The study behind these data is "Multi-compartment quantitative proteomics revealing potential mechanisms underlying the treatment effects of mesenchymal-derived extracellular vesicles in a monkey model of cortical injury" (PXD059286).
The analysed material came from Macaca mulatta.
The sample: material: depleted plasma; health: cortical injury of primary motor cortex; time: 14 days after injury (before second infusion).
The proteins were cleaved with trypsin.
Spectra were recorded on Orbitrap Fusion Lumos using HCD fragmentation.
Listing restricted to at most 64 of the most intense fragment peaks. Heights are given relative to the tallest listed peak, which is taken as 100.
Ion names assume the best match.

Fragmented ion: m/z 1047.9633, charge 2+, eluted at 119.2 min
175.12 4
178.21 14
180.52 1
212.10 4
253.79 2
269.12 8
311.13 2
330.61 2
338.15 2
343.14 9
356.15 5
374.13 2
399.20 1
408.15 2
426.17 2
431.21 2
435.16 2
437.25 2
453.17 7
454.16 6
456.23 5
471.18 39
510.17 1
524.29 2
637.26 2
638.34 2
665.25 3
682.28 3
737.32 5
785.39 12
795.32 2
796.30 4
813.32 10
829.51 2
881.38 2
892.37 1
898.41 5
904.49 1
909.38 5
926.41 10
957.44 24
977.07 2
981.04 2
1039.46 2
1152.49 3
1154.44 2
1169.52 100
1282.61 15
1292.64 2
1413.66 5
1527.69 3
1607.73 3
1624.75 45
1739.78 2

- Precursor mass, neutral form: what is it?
  2093.912 Da [(m/z − 1.00728) × 2].

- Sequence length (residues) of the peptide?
  Number of residues: 19.

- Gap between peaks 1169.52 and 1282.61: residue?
  The spacing comes out at 113.09. That corresponds to leucine or isoleucine (L/I), residue mass 113.08.

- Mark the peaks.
  y1 +R = 175.12, y3 +YV = 437.25, y4 +S = 524.29, y5 +N = 638.34, y6 +F = 785.39, y8 +GD = 957.44, y10 +PD = 1169.52, y11 +I = 1282.61, y12 +M = 1413.66, y13 +N = 1527.69, y14 +P = 1624.75, y15 +D = 1739.78, b3 +PGN = 269.12, b4 +S = 356.15, b5 +D = 471.18, b7 +PN = 682.28, b8 +M = 813.32, b9 +I = 926.41, y10-NH3 = 1152.49, y14-NH3 = 1607.73, b4-H2O = 338.15, b5-H2O = 453.17, b5-NH3 = 454.16, b7-NH3 = 665.25, b8-H2O = 795.32, b8-NH3 = 796.30, b9-NH3 = 909.38, a9 = 898.41, precursor-NH3^2 = 1039.46, PN internal = 212.10, PNM internal = 343.14, GNSD internal = 374.13, PNMI internal = 456.23

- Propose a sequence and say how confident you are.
  PGNSDPNMIPDGDFNSYVR
Assignment confidence: very strong

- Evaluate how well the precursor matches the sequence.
  Using the theoretical m/z of 1047.9629, one obtains an error of +0.4 ppm.